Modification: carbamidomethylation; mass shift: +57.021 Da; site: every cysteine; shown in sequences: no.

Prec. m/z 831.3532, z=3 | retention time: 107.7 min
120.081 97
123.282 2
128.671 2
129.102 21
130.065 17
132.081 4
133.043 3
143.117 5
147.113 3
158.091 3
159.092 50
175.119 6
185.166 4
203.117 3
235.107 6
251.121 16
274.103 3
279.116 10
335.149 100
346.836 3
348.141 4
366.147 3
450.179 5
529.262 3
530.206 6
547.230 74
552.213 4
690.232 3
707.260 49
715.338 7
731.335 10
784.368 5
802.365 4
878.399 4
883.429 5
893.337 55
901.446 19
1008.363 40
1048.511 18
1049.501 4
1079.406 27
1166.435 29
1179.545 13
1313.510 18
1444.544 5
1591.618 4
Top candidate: AVKDDWSVFMFSADWCPDCR, probability 99%
Calculated monoisotopic mass: 2491.0395 Da | Bond coverage: 15 of 19 | From protein: Thioredoxin-like protein YtpP (ytpP, O34357) | Protein positions: 13-32 | Organism: Bacillus subtilis | Precursor neutral mass: 2491.038 Da | Order not shown by the fragments: A1-D5
Interpreted peaks: 175.12 is y1 | 335.15 is y2 | 450.18 is y3 | 547.23 is y4 | 707.26 is y5 | 893.34 is y6 | 1008.36 is y7 | 1079.41 is y8 | 1166.44 is y9 | 1313.51 is y10 | 1444.54 is y11 | 1591.62 is y12 | 529.26 is b5 | 715.34 is b6 | 802.37 is b7 | 901.45 is b8 | 1048.51 is b9 | 1179.55 is b10 | 158.09 is y1-NH3 | 530.21 is y4-NH3 | 690.23 is y5-NH3 | 784.37 is b7-H2O | 883.43 is b8-H2O | 143.12 is a2 | 235.11 is int FS | 251.12 is int FM-CO | 274.10 is int SAD | 279.12 is int FM | 366.15 is int MFS | 120.08 is Imm-F | 133.04 is Imm-C(cam) | 159.09 is Imm-W

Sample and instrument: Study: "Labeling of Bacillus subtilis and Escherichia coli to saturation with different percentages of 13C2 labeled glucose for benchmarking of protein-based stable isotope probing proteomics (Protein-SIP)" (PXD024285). Organisms in this study: Escherichia coli and Bacillus subtilis subsp. subtilis 6051-HGW. Recorded for this sample: strain: ATCC 6051; material: cells; medium: Bacillus minimal medium with glucose; treatment: glucose-2-13C labeling; dose: 0% 13C2 glucose (natural abundance). The digestion used trypsin. Mass spectrometer: Q Exactive Plus. Fragmentation method: HCD.